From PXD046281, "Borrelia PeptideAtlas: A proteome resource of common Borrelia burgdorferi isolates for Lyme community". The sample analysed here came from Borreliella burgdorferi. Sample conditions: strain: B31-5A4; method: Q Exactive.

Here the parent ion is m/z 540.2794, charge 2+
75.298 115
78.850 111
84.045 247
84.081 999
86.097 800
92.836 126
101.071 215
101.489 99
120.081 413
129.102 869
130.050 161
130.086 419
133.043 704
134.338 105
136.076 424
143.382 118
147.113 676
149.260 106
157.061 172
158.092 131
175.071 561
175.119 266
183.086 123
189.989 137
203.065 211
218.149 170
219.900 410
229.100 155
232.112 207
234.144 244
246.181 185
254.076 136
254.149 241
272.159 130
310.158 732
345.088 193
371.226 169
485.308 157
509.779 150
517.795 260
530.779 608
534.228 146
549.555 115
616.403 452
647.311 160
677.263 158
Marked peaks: none
Potential peptides: no peptide assigned
Measured neutral mass: 1078.544 Da